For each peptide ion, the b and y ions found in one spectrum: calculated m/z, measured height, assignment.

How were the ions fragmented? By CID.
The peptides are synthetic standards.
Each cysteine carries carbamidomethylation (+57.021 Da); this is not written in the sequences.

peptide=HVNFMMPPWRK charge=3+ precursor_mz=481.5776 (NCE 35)
237.135; 40 (b2+)
293.677; 60 (y4++)
315.147; 40 (b5++)
342.203; 1000 (y5++)
351.178; 20 (b3+)
380.667; 40 (b6++)
407.723; 110 (y6++)
429.193; 20 (b7++)
473.243; 210 (y7++)
489.293; 30 (y3+)
498.246; 310 (b4+)
546.778; 10 (y8++)
586.346; 460 (y4+)
603.799; 140 (y9++)
629.286; 650 (b5+)
648.810; 30 (b10++)
653.333; 90 (y10++)
683.399; 900 (y5+)
760.327; 540 (b6+)
814.439; 70 (y6+)

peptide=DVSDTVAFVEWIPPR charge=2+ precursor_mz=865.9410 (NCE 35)
369.224; 700 (y3+)
482.309; 80 (y4+)
617.278; 30 (b6+)
668.388; 50 (y5+)
688.315; 20 (b7+)
797.430; 240 (y6+)
835.383; 60 (b8+)
896.499; 80 (y7+)
934.452; 80 (b9+)
1043.567; 80 (y8+)
1063.494; 40 (b10+)
1114.604; 120 (y9+)
1213.673; 10 (y10+)
1249.573; 80 (b11+)
1362.658; 1000 (b12+)

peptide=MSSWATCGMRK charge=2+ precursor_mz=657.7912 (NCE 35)
219.080; 48 (b2+)
303.214; 95 (y2+)
306.112; 63 (b3+)
376.681; 16 (y6++)
412.199; 48 (y7++)
434.254; 63 (y3+)
491.276; 254 (y4+)
492.191; 95 (b4+)
505.239; 428 (y8++)
548.755; 952 (y9++)
563.228; 48 (b5+)
584.738; 48 (b10++)
592.271; 540 (y10++)
651.307; 365 (y5+)
752.354; 905 (y6+)
823.391; 1000 (y7+)
824.307; 397 (b7+)
881.328; 16 (b8+)
1009.471; 222 (y8+)
1012.369; 48 (b9+)
1096.503; 159 (y9+)
1168.470; 143 (b10+)
1183.535; 63 (y10+)

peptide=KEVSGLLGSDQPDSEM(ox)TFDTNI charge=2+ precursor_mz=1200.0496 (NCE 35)
357.213; 20 (b3+)
444.245; 30 (b4+)
462.219; 20 (y4+)
501.267; 20 (b5+)
609.288; 30 (y5+)
614.351; 150 (b6+)
710.336; 60 (y6+)
727.435; 410 (b7+)
784.456; 90 (b8+)
845.385; 20 (b16++)
857.371; 70 (y7+)
871.488; 120 (b9+)
895.909; 20 (b17++)
969.443; 100 (b18++)
986.414; 420 (y8+)
1026.957; 250 (b19++)
1073.446; 60 (y9+)
1077.481; 180 (b20++)
1114.574; 1000 (b11+)
1134.502; 350 (b21++)
1211.627; 30 (b12+)
1285.525; 630 (y11+)
1326.654; 250 (b13+)
1413.686; 180 (b14+)
1528.611; 40 (y13+)
1542.728; 180 (b15+)
1615.643; 60 (y14+)
1672.664; 250 (y15+)
1689.764; 100 (b16+)
1785.748; 80 (y16+)
1790.811; 70 (b17+)
1898.832; 10 (y17+)
1937.880; 90 (b18+)
1955.854; 20 (y18+)

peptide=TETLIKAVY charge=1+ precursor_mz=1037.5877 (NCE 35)
332.145; 10 (b3+)
445.229; 70 (b4+)
480.282; 90 (y4+)
558.313; 130 (b5+)
593.366; 30 (y5+)
686.408; 50 (b6+)
757.445; 440 (b7+)
807.497; 30 (y7+)
856.514; 1000 (b8+)

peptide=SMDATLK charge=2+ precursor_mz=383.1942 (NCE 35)
147.113; 30 (y1+)
219.080; 230 (b2+)
260.197; 20 (y2+)
334.107; 40 (b3+)
339.678; 40 (y6++)
361.245; 50 (y3+)
432.282; 70 (y4+)
506.192; 10 (b5+)
547.309; 1000 (y5+)
619.276; 20 (b6+)
678.349; 30 (y6+)

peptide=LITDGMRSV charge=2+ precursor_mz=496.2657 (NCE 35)
205.118; 80 (y2+)
227.175; 300 (b2+)
328.223; 70 (b3+)
361.219; 50 (y3+)
383.182; 80 (y7++)
437.726; 90 (b8++)
439.724; 30 (y8++)
443.250; 50 (b4+)
492.260; 10 (y4+)
549.281; 100 (y5+)
631.312; 20 (b6+)
664.308; 110 (y6+)
765.356; 1000 (y7+)
787.413; 80 (b7+)
874.445; 40 (b8+)
878.440; 10 (y8+)

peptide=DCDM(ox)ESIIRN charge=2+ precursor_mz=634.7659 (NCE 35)
276.065; 100 (b2+)
289.162; 640 (y2+)
391.092; 70 (b3+)
402.246; 580 (y3+)
439.724; 20 (y7++)
497.237; 50 (y8++)
515.330; 220 (y4+)
538.127; 130 (b4+)
568.739; 1000 (b9++)
577.252; 480 (y9++)
602.362; 460 (y5+)
667.170; 210 (b5+)
731.405; 210 (y6+)
754.202; 150 (b6+)
867.286; 290 (b7+)
878.440; 120 (y7+)
980.370; 540 (b8+)
993.467; 330 (y8+)
1136.471; 120 (b9+)

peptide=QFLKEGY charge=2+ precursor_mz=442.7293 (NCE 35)
182.081; 210 (y1+)
239.103; 90 (y2+)
248.624; 50 (y4++)
259.160; 70 (b4++)
276.134; 70 (b2+)
305.166; 90 (y5++)
352.192; 40 (b6++)
368.145; 470 (y3+)
378.700; 10 (y6++)
389.218; 30 (b3+)
496.240; 1000 (y4+)
609.324; 340 (y5+)
703.377; 40 (b6+)
756.393; 10 (y6+)

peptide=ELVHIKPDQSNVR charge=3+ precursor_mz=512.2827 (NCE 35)
243.134; 182 (b2+)
408.204; 364 (y7++)
409.250; 91 (b7++)
466.764; 182 (b8++)
472.251; 636 (y8++)
475.262; 182 (y4+)
479.261; 91 (b4+)
528.793; 273 (y9++)
574.309; 182 (b10++)
597.323; 1000 (y10++)
603.321; 364 (y5+)
646.857; 545 (y11++)
815.401; 273 (y7+)

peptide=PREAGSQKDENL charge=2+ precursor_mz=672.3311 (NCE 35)
246.145; 10 (y2+)
254.161; 100 (b2+)
299.651; 70 (b6++)
363.680; 20 (b7++)
375.187; 50 (y3+)
383.204; 20 (b3+)
427.728; 110 (b8++)
454.241; 160 (b4+)
485.241; 290 (b9++)
490.214; 40 (y4+)
511.262; 90 (b5+)
545.754; 70 (y10++)
549.762; 1000 (b10++)
598.294; 430 (b6+)
606.784; 860 (b11++)
618.309; 430 (y5+)
623.805; 880 (y11++)
726.353; 290 (b7+)
833.400; 60 (y7+)
854.448; 670 (b8+)
961.458; 30 (y9+)
969.475; 500 (b9+)
1090.501; 140 (y10+)
1098.517; 130 (b10+)
1212.560; 10 (b11+)